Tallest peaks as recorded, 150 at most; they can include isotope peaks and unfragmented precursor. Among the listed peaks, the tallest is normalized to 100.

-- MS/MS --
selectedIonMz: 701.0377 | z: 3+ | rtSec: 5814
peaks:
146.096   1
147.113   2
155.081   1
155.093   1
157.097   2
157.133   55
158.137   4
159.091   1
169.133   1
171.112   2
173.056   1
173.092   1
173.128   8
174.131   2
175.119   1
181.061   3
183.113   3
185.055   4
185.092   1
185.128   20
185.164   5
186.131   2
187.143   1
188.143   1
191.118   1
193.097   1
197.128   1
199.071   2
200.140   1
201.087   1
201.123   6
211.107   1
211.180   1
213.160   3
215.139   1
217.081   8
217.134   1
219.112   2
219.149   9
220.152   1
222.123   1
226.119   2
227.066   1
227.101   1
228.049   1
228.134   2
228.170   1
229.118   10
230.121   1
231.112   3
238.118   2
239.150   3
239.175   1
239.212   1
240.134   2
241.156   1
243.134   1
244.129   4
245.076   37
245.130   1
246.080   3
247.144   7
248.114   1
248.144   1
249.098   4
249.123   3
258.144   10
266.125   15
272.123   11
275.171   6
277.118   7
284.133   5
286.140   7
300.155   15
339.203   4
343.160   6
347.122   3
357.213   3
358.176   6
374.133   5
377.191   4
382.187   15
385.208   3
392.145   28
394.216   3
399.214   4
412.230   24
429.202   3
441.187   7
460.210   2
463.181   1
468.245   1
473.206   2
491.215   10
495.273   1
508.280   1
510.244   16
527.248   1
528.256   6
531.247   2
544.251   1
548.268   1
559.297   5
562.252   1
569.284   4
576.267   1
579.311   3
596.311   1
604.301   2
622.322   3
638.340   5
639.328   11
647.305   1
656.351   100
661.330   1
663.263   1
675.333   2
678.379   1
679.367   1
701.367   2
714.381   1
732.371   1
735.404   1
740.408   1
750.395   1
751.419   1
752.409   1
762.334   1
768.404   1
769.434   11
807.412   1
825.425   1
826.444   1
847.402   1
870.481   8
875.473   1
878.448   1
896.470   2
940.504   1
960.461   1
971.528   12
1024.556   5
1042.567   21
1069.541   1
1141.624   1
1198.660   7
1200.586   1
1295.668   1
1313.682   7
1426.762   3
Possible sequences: {"ALDEFVIDGVATTIPFHQK": 0.99}
Mods: none
Chemical formula: C97H149N23O29
Monoisotopic mass: 2100.0892 Da
Explained intensity: 79%
Backbone bonds with an ion: 17 of 18
Measured neutral mass: 2100.091 Da
Fragment matches:
147.113 y1
155.081 internal-AT-H2O
157.097 internal-GV
157.133 a2
158.137 a2 13C
171.112 internal-VA
173.056 internal-DG
173.092 internal-AT
185.128 b2
185.164 internal-VI-CO
186.131 b2 13C
187.143 internal-TI-CO
197.128 internal-TI-H2O
201.123 internal-LD-CO
213.160 internal-VI
215.139 internal-TI
217.081 internal-DE-CO
217.134 internal-PF-CO
219.149 internal-FV-CO
220.152 internal-FV-CO 13C
227.066 internal-DE-H2O
228.134 internal-GVA
229.118 internal-LD
230.121 internal-LD 13C
245.076 internal-DE
245.130 internal-PF
246.080 internal-DE 13C
247.144 internal-FV
248.144 internal-FV 13C
249.123 internal-EF-CO
258.144 y2-NH3
266.125 internal-HQ
272.123 internal-DGV
275.171 y2
277.118 internal-EF
286.140 internal-IDG
300.155 b3
343.160 internal-DGVA
374.133 internal-DEF-H2O
382.187 internal-PFH
385.208 internal-VIDG
392.145 internal-DEF
394.216 y3-H2O
412.230 y3
429.202 b4
491.215 internal-DEFV
495.273 internal-IPFH
510.244 internal-PFHQ
548.268 a5
559.297 y4
576.267 b5
639.328 y5-NH3
656.351 y5
675.333 b6
752.409 y6-NH3
769.434 y6
870.481 y7
960.461 b9
971.528 y8
1024.556 y9-H2O
1042.567 y9
1141.624 y10
1198.660 y11
1295.668 y12-H2O
1313.682 y12
1426.762 y13

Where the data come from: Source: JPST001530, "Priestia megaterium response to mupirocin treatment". Source species: Priestia megaterium NBRC 15308 = ATCC 14581. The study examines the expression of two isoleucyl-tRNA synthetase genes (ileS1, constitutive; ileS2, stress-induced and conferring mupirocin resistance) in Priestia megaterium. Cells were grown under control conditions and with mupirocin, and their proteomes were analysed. Experimental condition: strain: NBRC 15308 (ATCC 14581). The digestion used trypsin. Acquired on Q Exactive.